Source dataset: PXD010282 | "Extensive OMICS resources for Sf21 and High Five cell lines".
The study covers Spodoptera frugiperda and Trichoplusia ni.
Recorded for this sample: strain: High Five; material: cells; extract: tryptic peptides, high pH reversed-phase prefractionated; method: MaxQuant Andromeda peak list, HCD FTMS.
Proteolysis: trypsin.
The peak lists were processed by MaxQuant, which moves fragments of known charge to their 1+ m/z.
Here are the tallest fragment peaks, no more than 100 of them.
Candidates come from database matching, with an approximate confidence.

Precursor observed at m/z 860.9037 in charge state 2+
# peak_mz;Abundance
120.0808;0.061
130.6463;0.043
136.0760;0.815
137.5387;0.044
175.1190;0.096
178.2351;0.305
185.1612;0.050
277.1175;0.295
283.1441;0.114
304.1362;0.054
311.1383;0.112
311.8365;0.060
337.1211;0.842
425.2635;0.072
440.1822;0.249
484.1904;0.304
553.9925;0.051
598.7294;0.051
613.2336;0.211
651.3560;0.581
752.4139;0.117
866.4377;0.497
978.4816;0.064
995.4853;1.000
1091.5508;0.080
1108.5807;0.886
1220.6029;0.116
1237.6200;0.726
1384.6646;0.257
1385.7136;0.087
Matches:
- [Acetyl]-MYFEIENTPEHIR: almost certain
Modified residues: acetylation on the N-terminus
Formula: C77H113N19O24S
Precursor error: +0.1 ppm
Bonds covered: 9 of 12
Protein: Protein abnormal spindle (LOC113492036, A0A7E5VA12)
Residues: 1-13
Precursor neutral mass: 1719.793 Da
Labelled peaks: y8 at 995.4853 | y9 at 1108.5807 | b2 at 337.1211 | imm Y at 136.0760 | y10 at 1237.6200 | y5 at 651.3560 | y7 at 866.4377 | b3 at 484.1904 | int. FE at 277.1175 | y11 at 1384.6646 | int. YFE at 440.1822 | b4 at 613.2336 | y6 at 752.4139 | y10-NH3 at 1220.6029 | int. YF-CO at 283.1441 | int. YF at 311.1383 | y1 at 175.1190 | y9-NH3 at 1091.5508 | y3 at 425.2635 | y8-NH3 at 978.4816 | imm F at 120.0808